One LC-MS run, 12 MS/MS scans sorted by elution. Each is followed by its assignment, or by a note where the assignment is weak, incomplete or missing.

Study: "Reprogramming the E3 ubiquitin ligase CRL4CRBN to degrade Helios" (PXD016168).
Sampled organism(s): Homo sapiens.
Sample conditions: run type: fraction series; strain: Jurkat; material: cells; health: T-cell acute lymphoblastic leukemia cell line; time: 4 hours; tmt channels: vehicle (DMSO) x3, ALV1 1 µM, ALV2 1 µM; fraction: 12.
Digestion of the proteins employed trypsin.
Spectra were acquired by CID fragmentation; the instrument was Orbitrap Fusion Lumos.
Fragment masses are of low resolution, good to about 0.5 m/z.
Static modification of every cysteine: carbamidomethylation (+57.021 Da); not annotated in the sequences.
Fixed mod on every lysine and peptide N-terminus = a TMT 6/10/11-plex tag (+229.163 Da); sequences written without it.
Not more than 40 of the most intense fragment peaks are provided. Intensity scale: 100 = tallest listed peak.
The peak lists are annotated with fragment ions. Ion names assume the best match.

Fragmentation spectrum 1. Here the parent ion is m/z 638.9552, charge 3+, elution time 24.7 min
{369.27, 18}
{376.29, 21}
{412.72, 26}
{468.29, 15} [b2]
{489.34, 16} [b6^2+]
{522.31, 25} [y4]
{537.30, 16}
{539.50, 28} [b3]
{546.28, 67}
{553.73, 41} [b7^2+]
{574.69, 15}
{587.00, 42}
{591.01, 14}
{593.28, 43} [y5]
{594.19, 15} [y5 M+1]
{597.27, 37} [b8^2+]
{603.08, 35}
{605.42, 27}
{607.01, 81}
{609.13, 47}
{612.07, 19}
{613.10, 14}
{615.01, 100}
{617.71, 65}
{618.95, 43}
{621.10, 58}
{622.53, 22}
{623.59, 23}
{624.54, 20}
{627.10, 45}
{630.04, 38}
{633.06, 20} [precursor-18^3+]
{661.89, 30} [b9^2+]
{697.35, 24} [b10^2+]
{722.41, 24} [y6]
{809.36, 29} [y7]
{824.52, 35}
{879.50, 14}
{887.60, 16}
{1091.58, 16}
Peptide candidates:
1. THAYGW(diox)ESEAAM(ox)ER [0.85]
2. anything else [0.15]
Share of listed intensity explained: 27%
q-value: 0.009
Protein match: Cysteine desulfurase (NFS1, Q9Y697)
Protein's organism: Homo sapiens
Precursor neutral mass: 1913.844 Da

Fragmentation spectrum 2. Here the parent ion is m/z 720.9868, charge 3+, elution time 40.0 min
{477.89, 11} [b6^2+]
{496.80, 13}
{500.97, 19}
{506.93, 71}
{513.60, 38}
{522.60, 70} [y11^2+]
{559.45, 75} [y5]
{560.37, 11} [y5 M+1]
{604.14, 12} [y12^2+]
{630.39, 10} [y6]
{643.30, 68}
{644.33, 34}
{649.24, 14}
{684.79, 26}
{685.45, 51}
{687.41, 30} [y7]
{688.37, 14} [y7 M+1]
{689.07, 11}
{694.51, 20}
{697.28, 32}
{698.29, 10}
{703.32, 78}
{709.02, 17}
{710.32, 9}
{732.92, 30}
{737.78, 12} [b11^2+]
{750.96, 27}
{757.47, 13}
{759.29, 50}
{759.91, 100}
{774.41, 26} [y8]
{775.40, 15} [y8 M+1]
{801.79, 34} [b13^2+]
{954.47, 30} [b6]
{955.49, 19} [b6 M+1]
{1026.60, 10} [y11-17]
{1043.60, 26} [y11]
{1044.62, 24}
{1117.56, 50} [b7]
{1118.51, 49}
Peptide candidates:
1. SCADCMYPTASGAPEASR isolated at M+1 [0.80]
2. anything else [0.20]
Precursor neutral mass: 2159.939 Da (M+1 peak)

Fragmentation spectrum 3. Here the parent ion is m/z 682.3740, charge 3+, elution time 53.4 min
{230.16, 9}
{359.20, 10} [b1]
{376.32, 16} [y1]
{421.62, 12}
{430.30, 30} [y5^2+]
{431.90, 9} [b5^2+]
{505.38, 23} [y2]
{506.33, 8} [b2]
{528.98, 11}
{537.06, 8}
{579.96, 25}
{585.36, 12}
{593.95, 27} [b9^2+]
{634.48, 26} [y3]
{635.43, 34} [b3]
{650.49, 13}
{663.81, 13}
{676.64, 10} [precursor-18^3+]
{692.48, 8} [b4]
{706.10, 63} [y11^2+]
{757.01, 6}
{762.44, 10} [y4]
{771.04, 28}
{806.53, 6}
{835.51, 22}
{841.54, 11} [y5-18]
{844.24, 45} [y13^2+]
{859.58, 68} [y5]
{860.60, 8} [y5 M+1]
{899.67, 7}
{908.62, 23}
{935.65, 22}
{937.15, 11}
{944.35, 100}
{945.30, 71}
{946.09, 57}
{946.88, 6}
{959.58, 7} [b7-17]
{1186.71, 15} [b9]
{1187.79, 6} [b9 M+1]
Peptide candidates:
1. EFEGR(me)GGPLPQEEK [0.85]
2. anything else [0.15]
Share of listed intensity explained: 49%
Protein match: pre-mRNA 3' end processing protein WDR33 (WDR33, Q9C0J8)
Protein's organism: Homo sapiens
Precursor neutral mass: 2044.100 Da

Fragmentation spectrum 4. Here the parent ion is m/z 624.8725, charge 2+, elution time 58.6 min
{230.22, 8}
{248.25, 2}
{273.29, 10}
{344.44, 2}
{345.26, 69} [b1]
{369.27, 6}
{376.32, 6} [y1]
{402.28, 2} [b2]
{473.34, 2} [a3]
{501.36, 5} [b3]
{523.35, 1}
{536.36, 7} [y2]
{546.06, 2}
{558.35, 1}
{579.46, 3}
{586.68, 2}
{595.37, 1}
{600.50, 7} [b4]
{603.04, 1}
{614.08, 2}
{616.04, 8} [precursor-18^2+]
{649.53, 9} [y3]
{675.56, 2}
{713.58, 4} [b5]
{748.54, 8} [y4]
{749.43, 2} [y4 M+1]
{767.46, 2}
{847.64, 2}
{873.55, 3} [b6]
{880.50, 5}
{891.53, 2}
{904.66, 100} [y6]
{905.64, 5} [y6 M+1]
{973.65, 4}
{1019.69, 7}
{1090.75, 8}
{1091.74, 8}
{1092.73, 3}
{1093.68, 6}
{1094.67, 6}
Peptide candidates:
1. N(deam)GVVLCK [0.98]
Share of listed intensity explained: 71%
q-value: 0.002
Protein match: Rho guanine nucleotide exchange factor 6 (ARHGEF6, Q15052)
Protein's organism: Homo sapiens
Precursor neutral mass: 1247.730 Da

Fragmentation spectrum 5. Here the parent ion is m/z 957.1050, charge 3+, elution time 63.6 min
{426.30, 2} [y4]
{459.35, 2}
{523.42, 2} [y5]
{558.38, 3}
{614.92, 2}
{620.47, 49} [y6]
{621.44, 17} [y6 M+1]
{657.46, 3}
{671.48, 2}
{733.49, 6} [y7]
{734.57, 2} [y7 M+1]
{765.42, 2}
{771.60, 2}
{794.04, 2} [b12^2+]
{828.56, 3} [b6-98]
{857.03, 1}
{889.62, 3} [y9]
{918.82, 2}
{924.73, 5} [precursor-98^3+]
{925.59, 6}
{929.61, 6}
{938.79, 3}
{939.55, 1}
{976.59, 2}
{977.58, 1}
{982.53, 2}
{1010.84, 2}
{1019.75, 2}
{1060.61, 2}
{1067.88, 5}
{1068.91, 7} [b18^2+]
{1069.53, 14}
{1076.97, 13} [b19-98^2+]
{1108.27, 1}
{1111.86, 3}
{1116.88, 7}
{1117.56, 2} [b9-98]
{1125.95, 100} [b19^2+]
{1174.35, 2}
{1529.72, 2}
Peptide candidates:
1. HAAS(ph)YSSDSENQGSYSGVIPPPPGR [0.20]
2. HAASYSS(ph)DSENQGSYSGVIPPPPGR [0.15]
3. HAASYS(ph)SDSENQGSYSGVIPPPPGR [0.15]
4. HAASYSSDS(ph)ENQGSYSGVIPPPPGR [0.15]
5. anything else [0.35]
Precursor neutral mass: 2868.293 Da

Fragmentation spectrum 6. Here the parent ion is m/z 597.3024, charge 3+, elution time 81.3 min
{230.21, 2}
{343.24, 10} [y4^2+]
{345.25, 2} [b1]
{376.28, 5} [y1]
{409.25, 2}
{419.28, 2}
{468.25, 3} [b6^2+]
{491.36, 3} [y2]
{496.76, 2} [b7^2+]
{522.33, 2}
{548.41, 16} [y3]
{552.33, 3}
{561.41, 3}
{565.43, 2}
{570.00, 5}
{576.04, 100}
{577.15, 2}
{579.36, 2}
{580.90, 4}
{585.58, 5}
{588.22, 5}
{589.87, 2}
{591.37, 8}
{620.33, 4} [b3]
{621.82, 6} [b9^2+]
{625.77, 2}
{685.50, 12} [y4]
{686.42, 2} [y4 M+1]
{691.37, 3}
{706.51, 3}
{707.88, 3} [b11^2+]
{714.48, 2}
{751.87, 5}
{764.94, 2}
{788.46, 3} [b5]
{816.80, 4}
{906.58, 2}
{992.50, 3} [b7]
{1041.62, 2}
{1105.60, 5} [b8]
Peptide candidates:
1. DGW(diox)PAM(ox)GIHGDK [0.85]
2. anything else [0.15]
Share of listed intensity explained: 31%
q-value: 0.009
Protein match: Probable ATP-dependent RNA helicase DDX5 (DDX5, P17844)
Protein's organism: Homo sapiens
Precursor neutral mass: 1788.885 Da

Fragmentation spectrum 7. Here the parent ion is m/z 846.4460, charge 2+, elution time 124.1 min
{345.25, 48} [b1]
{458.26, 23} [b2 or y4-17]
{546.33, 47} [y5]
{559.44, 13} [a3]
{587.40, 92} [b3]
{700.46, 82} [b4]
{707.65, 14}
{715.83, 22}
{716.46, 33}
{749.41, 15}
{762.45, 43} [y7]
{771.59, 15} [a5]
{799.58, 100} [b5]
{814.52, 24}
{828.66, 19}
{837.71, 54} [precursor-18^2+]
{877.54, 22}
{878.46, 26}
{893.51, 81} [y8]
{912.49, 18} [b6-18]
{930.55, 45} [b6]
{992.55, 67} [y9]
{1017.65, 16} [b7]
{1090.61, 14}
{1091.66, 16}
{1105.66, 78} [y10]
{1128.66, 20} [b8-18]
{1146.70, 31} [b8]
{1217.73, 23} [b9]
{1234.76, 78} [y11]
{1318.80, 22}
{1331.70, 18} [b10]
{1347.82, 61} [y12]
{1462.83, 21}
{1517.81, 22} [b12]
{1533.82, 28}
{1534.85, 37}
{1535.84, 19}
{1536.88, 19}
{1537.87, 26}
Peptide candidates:
1. DIELVMSQ(deam)ANVSR [0.99]
Share of listed intensity explained: 74%
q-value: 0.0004
Protein match: Nascent polypeptide-associated complex subunit alpha (NACA, Q13765)
Protein's organism: Homo sapiens
Precursor neutral mass: 1690.877 Da

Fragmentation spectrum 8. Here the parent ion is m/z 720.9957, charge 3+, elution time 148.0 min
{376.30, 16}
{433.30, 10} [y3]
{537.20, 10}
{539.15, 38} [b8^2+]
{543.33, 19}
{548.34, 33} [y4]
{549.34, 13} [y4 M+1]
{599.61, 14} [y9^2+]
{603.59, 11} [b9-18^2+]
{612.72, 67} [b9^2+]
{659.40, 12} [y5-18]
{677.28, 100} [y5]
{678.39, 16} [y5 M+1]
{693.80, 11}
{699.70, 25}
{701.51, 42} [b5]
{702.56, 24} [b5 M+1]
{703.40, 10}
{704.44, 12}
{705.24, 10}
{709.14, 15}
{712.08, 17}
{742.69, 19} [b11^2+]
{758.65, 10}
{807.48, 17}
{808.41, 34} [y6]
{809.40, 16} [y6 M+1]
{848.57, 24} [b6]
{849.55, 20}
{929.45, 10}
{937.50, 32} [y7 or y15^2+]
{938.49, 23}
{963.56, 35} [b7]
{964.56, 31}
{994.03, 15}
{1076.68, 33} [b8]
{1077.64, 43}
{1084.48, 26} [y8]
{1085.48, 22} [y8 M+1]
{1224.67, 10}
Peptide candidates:
1. GVESVFDIM(ox)EMEDEER isolated at M+1 [0.98]
Share of listed intensity explained: 66%
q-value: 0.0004
Protein match: U5 small nuclear ribonucleoprotein 200 kDa helicase (SNRNP200, O75643)
Protein's organism: Homo sapiens
Precursor neutral mass: 2159.965 Da (M+1 peak)

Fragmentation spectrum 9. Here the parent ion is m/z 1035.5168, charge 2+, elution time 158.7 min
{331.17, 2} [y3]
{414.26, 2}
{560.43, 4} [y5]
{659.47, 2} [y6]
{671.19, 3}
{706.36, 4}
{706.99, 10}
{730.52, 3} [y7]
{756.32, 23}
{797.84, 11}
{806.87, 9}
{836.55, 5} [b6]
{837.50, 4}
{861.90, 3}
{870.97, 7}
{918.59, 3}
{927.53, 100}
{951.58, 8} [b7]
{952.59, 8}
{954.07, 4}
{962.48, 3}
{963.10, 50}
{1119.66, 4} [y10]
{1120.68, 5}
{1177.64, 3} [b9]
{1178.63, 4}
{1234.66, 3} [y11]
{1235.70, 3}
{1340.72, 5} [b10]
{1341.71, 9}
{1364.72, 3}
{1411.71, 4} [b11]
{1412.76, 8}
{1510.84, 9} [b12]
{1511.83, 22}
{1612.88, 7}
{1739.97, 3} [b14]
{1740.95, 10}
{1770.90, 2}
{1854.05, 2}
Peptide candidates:
1. ASYGVEDPEYAVTQLAQ [0.90]
Share of listed intensity explained: 14%
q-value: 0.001
Protein match: Stomatin-like protein 2, mitochondrial (STOML2, Q9UJZ1)
Protein's organism: Homo sapiens
Precursor neutral mass: 2069.019 Da

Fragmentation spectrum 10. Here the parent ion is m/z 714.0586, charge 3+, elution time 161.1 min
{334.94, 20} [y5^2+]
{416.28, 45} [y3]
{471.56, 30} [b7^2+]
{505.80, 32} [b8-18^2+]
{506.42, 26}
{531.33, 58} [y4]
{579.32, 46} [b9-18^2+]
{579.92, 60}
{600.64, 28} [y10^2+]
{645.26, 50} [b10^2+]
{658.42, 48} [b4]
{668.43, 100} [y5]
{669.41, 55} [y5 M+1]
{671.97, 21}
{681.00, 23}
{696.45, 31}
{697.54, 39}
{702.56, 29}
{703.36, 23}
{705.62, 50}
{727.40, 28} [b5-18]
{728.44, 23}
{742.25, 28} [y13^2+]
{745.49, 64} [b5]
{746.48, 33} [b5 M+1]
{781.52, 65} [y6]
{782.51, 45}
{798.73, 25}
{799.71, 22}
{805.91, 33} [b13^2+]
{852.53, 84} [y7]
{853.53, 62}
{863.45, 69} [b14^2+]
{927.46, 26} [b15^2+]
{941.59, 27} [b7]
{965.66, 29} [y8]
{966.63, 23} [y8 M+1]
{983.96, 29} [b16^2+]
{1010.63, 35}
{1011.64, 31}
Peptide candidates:
1. EAIDSPVSFLALHN(deam)QIR [0.95]
Share of listed intensity explained: 66%
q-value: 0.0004
Protein match: Regulator of nonsense transcripts 1 (UPF1, Q92900)
Protein's organism: Homo sapiens
Precursor neutral mass: 2139.154 Da

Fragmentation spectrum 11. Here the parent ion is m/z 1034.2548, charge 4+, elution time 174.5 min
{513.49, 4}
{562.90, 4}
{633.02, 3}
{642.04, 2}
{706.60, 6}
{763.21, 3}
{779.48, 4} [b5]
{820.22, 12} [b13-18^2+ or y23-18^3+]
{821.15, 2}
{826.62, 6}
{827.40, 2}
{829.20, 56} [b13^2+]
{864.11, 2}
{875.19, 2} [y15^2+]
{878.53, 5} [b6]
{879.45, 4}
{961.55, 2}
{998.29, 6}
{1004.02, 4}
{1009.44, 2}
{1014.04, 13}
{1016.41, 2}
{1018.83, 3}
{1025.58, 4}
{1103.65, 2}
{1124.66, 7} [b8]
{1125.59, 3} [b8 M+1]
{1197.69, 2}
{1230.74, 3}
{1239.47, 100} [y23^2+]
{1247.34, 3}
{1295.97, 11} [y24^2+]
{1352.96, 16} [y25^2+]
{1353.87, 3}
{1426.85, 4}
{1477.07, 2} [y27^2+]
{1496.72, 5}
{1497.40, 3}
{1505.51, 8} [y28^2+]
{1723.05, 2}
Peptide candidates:
1. NANSYVM(ox)VGTFNLPSDGSAVDVHINMEQAPIQSEPR isolated at M+1 [0.80]
2. anything else [0.20]
Precursor neutral mass: 4132.990 Da (M+1 peak)

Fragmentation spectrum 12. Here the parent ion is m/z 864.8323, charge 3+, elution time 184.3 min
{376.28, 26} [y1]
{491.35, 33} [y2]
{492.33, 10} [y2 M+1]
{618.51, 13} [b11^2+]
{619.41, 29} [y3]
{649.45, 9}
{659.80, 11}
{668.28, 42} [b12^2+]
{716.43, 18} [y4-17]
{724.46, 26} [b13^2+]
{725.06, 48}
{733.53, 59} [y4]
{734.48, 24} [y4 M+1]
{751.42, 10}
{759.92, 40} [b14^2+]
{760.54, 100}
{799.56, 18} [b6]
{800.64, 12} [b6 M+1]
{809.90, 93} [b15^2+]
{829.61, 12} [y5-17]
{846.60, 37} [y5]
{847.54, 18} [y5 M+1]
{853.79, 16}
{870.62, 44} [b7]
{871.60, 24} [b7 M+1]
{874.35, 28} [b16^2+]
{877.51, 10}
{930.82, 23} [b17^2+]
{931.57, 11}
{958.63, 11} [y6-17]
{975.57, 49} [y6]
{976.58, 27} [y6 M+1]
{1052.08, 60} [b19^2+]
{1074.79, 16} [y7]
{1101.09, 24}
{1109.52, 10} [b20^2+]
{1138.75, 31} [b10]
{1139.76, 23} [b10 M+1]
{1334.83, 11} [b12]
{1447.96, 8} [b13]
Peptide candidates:
1. LGGLTQAPGNPVLAVQ(deam)INQDK [0.90]
2. LGGLTQAPGNPVLAVQIN(deam)QDK [0.05]
Share of listed intensity explained: 79%
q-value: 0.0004
Protein match: Splicing factor U2AF 65 kDa subunit (U2AF2, P26368)
Protein's organism: Homo sapiens
Precursor neutral mass: 2591.475 Da